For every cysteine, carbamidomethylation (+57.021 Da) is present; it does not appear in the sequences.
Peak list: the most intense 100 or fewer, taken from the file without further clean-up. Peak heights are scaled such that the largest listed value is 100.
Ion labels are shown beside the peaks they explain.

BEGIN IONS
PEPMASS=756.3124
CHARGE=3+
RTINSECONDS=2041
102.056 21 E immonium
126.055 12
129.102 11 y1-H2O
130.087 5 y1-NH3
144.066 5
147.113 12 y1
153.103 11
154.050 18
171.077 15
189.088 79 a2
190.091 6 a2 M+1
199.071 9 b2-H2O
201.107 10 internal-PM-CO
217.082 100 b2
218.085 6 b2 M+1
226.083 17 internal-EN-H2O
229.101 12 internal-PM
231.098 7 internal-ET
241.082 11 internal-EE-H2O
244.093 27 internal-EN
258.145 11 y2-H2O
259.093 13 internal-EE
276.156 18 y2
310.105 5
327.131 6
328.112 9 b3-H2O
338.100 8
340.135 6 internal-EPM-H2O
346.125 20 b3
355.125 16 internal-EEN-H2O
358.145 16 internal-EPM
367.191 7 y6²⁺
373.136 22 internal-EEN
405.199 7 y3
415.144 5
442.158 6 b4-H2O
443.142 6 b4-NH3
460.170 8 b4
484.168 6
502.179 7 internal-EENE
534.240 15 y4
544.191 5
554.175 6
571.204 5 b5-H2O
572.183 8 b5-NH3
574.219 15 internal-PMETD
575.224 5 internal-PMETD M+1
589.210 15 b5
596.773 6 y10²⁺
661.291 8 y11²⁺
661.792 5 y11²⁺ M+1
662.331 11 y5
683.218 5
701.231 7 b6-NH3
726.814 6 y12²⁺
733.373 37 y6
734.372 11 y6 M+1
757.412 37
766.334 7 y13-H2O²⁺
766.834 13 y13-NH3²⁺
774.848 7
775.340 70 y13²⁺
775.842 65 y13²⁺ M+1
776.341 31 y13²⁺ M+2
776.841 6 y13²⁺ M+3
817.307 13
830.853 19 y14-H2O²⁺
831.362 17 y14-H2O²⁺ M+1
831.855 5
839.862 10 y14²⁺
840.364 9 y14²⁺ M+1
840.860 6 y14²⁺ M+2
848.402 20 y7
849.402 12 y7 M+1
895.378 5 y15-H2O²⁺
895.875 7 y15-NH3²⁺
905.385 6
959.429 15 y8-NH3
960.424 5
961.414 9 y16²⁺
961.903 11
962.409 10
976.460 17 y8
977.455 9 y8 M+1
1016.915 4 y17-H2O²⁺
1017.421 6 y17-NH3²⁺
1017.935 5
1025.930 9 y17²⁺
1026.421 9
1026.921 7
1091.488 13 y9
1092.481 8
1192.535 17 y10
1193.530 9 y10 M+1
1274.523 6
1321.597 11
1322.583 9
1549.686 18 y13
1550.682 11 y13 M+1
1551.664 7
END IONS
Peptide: SEENEEPMETDQN[+0.9840]AKEEEK
Certainty: 99%
Mods: deamidation on N13 | Precursor mass error: +3.8 ppm | Intensity explained: 81% | Backbone bonds with an ion: 17 of 18 | Protein match: Heat shock 70 kDa protein 4 (HSPA4, P34932) | Protein positions: 503-521 | Species: Homo sapiens | Order not shown by the fragments: S1-E2

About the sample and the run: This sample is of Homo sapiens origin. Sample details: material: cell line. Enzyme: trypsin. Fragmentation used: HCD.